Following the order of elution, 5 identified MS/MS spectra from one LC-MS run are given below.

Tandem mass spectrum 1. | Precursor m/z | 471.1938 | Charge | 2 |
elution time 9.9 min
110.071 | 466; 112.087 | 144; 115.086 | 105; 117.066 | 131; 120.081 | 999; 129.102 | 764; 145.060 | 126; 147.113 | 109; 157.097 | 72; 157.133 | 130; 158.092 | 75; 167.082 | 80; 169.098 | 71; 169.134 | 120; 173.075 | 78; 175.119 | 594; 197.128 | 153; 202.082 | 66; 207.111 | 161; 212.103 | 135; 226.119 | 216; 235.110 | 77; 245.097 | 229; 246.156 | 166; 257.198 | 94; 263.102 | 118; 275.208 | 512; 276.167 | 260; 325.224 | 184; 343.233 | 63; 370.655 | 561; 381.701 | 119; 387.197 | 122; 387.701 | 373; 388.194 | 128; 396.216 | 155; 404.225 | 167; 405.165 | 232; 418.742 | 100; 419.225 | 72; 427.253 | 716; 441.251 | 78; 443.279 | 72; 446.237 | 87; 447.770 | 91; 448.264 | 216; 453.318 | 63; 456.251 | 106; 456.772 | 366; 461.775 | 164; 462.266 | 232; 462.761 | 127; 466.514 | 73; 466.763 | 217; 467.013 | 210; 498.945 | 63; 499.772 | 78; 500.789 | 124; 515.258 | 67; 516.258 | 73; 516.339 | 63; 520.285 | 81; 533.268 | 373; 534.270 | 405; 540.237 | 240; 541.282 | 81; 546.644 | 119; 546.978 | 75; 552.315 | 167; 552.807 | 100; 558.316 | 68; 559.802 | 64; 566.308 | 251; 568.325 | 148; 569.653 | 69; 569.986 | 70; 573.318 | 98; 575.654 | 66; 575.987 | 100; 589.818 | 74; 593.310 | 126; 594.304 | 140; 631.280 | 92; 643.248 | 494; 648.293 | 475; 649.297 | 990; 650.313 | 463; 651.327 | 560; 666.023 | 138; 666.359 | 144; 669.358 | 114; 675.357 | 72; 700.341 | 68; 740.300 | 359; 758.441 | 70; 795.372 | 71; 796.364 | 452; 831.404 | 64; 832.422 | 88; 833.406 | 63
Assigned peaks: 112.087 is imm(R-NH3), 158.092 is y1-NH3, 175.119 is y1, 202.082 is b3, 370.655 is y6^2, 405.165 is y7-H2O^2, 540.237 is y4, 643.248 is y5, 740.300 is y6
Peptide: GGSPCSYDR (fairly high)
Matched intensity: 14%
Cleavages seen: 4 of 8
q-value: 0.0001
Order not fixed by the main ion series: G1-S3, S6-D8

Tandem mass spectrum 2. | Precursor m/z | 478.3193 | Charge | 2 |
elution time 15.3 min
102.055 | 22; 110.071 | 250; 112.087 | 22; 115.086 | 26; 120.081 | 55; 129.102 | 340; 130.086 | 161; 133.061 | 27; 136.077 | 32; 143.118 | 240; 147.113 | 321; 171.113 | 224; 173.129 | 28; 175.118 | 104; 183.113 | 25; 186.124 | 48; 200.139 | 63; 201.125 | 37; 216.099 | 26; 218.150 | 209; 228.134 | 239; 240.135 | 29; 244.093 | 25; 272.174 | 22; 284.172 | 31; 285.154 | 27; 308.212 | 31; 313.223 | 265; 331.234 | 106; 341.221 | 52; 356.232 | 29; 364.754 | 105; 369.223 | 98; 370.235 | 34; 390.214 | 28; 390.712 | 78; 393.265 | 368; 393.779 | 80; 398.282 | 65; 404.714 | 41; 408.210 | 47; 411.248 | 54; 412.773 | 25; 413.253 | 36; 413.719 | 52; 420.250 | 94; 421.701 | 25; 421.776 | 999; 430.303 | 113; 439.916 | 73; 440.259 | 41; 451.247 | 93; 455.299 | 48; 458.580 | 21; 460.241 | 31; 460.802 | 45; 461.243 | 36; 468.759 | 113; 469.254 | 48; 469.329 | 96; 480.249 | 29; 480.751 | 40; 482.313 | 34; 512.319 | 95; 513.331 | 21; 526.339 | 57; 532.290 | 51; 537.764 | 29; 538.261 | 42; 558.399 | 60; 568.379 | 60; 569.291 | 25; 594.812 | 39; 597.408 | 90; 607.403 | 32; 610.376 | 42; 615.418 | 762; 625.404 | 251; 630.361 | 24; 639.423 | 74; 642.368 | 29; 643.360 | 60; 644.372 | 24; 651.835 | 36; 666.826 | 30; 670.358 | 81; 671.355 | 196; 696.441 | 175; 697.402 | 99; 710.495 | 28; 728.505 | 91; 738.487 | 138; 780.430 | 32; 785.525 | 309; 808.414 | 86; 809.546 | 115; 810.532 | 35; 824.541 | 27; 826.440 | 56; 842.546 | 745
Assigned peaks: 129.102 is y1-H2O, 130.086 is y1-NH3, 143.118 is a2, 147.113 is y1, 171.113 is b2, 186.124 is internal GK, 200.139 is a3, 201.125 is y2-NH3, 218.150 is y2, 228.134 is b3, 285.154 is internal GGIG, 308.212 is y6^2, 313.223 is y3-H2O, 331.234 is y3, 341.221 is b4, 356.232 is internal GIGK, 364.754 is y7^2, 393.265 is y8^2, 421.776 is y9^2, 430.303 is y4, 526.339 is b6, 558.399 is y5, 597.408 is a7, 615.418 is y6, 625.404 is b7, 710.495 is a8, 728.505 is y7, 738.487 is b8, 785.525 is y8, 842.546 is y9
Peptide: LGGIGKVIAK (high)
Matched intensity: 63%
Cleavages seen: 9 of 9
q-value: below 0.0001
Order not fixed by the main ion series: none

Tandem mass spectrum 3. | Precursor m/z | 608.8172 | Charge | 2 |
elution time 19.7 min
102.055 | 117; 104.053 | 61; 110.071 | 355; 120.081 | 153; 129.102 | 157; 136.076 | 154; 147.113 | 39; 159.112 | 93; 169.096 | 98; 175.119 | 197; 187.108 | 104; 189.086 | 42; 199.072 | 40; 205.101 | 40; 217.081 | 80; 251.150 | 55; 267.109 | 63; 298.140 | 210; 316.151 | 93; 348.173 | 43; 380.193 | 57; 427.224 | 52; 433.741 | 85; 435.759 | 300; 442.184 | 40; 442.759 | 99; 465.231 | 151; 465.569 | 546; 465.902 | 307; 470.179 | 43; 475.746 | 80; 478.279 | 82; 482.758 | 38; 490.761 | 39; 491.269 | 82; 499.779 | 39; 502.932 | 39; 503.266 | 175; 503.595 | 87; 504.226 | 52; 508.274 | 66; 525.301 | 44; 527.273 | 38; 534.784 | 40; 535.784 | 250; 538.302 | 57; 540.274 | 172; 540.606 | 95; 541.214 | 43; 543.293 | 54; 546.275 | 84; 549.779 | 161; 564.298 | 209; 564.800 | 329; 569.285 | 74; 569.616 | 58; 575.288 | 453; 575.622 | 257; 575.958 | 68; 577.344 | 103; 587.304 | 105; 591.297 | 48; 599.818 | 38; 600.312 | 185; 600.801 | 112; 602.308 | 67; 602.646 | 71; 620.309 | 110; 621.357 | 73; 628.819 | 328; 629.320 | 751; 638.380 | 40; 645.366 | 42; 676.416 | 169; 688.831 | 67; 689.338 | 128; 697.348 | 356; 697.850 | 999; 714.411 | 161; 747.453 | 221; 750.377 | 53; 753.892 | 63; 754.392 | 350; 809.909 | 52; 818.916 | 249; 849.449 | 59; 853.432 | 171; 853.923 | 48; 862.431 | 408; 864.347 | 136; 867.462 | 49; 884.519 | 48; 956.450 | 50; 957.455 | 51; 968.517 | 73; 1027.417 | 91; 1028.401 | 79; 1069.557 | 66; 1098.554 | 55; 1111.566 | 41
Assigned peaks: 104.053 is imm(M), 110.071 is imm(H), 120.081 is imm(F), 175.119 is y1, 442.184 is a4, 442.759 is y8^2, 470.179 is b4, 478.279 is y4, 491.269 is y9-NH3^2, 499.779 is y9^2, 534.784 is y10-NH3^2, 541.214 is b5, 543.293 is y10^2, 577.344 is y5, 599.818 is precursor-H2O^2, 600.312 is precursor-NH3^2, 676.416 is y6, 747.453 is y7, 884.519 is y8
Peptide: MSNHAVVGVFR (fairly high)
Matched intensity: 15%
Cleavages seen: 8 of 10
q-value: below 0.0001
Order not fixed by the main ion series: G8-F10

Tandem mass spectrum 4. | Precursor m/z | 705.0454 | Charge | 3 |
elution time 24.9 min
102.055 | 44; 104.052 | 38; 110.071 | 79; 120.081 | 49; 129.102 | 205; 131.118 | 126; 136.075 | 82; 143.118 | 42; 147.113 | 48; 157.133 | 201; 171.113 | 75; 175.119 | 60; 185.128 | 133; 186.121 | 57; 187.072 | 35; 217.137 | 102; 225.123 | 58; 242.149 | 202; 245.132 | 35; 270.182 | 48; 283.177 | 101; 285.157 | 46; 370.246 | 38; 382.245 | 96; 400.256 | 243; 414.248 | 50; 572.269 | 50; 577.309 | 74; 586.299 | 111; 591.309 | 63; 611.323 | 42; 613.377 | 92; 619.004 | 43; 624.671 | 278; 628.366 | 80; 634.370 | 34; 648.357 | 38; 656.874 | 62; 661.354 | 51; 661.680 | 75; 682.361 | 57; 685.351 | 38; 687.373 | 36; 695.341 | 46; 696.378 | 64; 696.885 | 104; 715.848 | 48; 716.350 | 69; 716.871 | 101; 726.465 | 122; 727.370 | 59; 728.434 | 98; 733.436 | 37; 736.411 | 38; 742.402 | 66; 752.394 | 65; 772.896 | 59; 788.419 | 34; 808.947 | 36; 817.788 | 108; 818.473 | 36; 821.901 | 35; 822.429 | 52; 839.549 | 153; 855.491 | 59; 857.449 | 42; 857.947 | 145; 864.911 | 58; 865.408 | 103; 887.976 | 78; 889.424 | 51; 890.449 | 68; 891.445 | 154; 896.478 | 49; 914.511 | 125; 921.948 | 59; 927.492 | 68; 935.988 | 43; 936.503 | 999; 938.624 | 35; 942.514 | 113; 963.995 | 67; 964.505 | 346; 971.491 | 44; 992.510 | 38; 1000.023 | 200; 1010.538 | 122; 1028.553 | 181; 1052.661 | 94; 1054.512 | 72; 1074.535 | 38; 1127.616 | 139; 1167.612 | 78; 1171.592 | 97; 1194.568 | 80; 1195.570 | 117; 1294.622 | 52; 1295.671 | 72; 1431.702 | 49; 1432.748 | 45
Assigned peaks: 102.055 is imm(E), 120.081 is imm(F), 129.102 is y1-H2O, 147.113 is y1, 217.137 is a2, 245.132 is b2, 586.299 is y11^2, 611.323 is b6-NH3, 628.366 is b6, 742.402 is b7, 788.419 is y7, 855.491 is b8, 890.449 is b17-NH3^2, 942.514 is b9, 1074.535 is y10, 1171.592 is y11
Peptide: FPVRGANLSPSAQNDLEVAK (fairly high)
Matched intensity: 13%
Cleavages seen: 8 of 19
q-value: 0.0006
Order not fixed by the main ion series: F1-P2, V3-A6, S11-Q13, N14-A19
Further peaks fit a co-eluting peptide: DSGVNVIIGVRPGK/2 at m/z 705.91, with 572.269 is b6, 613.377 is y6, 685.351 is b7, 726.465 is y7, 839.549 is y8, 1052.661 is y10

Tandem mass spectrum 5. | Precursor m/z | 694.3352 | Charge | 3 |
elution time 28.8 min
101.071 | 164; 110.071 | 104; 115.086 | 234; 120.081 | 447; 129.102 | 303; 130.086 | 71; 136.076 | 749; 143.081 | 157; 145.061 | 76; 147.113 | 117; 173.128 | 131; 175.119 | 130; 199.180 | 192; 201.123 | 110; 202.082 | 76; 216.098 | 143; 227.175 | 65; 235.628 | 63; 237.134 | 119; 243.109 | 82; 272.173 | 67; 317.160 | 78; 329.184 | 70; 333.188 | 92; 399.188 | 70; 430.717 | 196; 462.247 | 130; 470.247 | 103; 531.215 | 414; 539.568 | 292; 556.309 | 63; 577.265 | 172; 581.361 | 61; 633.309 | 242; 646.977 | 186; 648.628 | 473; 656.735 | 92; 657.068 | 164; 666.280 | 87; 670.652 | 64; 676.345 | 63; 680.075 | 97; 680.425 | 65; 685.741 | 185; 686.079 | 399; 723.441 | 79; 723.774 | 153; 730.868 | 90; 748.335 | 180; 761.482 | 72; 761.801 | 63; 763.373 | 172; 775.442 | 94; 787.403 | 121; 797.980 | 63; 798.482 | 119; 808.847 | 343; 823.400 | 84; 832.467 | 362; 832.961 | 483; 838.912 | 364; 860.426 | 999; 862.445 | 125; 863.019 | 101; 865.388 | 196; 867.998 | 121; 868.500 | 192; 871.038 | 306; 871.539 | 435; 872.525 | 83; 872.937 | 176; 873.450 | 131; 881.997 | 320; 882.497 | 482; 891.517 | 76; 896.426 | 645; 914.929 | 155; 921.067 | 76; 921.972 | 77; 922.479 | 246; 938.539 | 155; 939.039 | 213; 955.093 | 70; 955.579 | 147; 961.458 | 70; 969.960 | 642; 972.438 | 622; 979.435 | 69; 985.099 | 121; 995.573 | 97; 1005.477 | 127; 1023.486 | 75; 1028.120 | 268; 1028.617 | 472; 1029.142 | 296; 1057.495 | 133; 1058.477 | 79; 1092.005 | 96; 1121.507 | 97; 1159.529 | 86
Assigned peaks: 101.071 is imm(Q), 110.071 is imm(H), 115.086 is a2, 120.081 is imm(F), 136.076 is imm(Y), 143.081 is b2, 175.119 is y1, 235.628 is y4^2, 317.160 is y5^2, 333.188 is y3, 470.247 is y4, 633.309 is y5, 646.977 is y16^3, 670.652 is y17^3, 730.868 is y12^2, 748.335 is y6, 787.403 is y13^2, 838.912 is y14^2, 896.426 is y15^2, 969.960 is y16^2, 1005.477 is y17^2, 1121.507 is b10
Peptide: AAFDCLTRQDVLDYHASR (high)
Matched intensity: 26%
Cleavages seen: 12 of 17
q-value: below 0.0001
Order not fixed by the main ion series: T7-D10, V11-L12, A16-S17
Further peaks fit a co-eluting peptide: DMSRPTHYERNNDIVDLGSNQYPSVDWTR/5 at m/z 693.92, with 462.247 is y3, 676.345 is y5, 763.373 is y6, 860.426 is y7, 1023.486 is y8

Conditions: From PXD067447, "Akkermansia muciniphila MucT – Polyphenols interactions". The sample comes from Akkermansia muciniphila ATCC BAA-835. The study examines how the gut bacterium Akkermansia muciniphila MucT adapts at the proteome level to dietary proanthocyanidins, with attention to iron acquisition and xenosiderophore uptake. Cultures were grown in basal medium with cranberry PACs, grape skin PACs, urolithin A or a vehicle control, in triplicate, and harvested after 12 and 21 hours. Sample conditions: strain: MucT (ATCC BAA-835); material: cells; medium: basal medium; treatment: vehicle control; time: 12 h. Digestion: trypsin. MS2 spectra: HCD, acquired on Orbitrap Exploris 480.